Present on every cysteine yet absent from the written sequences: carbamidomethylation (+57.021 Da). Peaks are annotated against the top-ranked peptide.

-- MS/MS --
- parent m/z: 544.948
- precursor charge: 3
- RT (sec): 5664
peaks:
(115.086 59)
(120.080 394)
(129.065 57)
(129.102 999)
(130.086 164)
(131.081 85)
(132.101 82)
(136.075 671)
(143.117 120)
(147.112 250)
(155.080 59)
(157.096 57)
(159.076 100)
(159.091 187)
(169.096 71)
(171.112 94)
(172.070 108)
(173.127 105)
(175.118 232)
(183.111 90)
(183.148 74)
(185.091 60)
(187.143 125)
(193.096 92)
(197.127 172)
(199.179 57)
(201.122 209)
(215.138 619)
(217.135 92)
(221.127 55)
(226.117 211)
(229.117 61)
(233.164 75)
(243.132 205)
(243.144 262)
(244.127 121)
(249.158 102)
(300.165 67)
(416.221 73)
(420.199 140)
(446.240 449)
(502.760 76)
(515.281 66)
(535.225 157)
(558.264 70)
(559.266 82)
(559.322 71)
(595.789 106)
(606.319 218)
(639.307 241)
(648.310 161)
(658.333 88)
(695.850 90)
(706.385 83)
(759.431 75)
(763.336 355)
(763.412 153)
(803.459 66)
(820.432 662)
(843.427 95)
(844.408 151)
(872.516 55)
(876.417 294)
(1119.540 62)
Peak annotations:
  175.118 y1
  420.199 y3
  535.225 y4
  648.310 y5
  763.336 y6
  876.417 y7
  502.760 y8 2+
  1119.540 y9
  595.789 y10 2+
  639.307 y11 2+
  695.850 y12 2+
  243.132 b2
  215.138 a2
Putative IDs:
  ELLSADKLDIDNMR 0.99
Elemental formula: C68H117N19O25S | Theoretical neutral mass: 1631.8189 Da | Matched intensity: 25% | Bonds covered: 11 of 13 | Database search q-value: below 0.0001 | Source protein: Pseudouridylate synthase 7 homolog (PUS7, A0A671YT09) | Protein positions: 517-530 | Protein's organism: Sparus aurata | Stretches of unproven order: E1-L2, N12-M13

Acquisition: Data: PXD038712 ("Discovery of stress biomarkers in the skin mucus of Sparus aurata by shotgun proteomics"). Sample species: Sparus aurata. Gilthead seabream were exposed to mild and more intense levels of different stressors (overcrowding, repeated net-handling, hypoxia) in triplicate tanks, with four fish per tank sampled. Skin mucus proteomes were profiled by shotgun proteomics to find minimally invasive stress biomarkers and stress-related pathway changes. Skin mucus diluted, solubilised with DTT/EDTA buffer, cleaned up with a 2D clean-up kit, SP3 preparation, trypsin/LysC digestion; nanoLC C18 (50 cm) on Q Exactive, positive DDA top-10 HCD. Recorded for this sample: material: skin mucus; treatment: repeated net-handling. The peptides result from digestion with trypsin. The measurements were made on Q Exactive.